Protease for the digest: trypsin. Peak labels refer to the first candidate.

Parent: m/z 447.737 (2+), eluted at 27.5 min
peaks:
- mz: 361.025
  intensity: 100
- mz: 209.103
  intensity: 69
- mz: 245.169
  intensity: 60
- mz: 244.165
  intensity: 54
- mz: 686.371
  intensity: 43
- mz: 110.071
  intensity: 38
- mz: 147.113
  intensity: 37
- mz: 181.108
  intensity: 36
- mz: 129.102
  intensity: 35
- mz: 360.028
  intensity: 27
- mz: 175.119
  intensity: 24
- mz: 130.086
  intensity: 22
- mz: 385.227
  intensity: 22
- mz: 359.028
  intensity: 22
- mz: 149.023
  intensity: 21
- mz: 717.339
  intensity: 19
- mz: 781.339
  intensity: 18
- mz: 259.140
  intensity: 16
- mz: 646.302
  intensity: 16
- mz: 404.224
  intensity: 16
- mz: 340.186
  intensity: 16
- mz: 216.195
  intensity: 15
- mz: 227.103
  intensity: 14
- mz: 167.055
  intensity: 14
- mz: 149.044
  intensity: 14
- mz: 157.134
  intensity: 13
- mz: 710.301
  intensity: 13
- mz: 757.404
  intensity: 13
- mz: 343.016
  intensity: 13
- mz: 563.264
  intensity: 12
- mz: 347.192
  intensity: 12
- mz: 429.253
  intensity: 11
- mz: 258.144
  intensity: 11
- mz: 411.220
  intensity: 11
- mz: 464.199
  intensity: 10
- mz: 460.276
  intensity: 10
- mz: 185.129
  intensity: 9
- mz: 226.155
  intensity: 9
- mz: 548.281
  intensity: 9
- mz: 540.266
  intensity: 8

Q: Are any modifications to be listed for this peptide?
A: Negative.

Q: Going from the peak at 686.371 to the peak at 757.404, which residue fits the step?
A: Gap 71.033: alanine (A), residue mass 71.037.

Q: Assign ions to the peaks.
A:
mz,ion
147.113,y1 +K
347.192,y3 +AE
460.276,y4 +I
686.371,y6 +PE
757.404,y7 +A
209.103,b2 +HA
548.281,b5 +PEI
129.102,y1-H2O
130.086,y1-NH3
258.144,y2-H2O
181.108,a2
340.186,PEI internal
411.220,APEI internal
540.266,PEIAE internal
110.071,Imm-H

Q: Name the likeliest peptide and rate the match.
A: HAPEIAEK
Assignment confidence: 99%
Not ruled out: nothing close

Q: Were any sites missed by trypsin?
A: It has none.

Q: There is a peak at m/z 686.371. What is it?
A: Assignment for m/z 686.371: y6, i.e. the last 6 residues (PEIAEK), charge 1+.

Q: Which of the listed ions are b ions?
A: b2 and b5.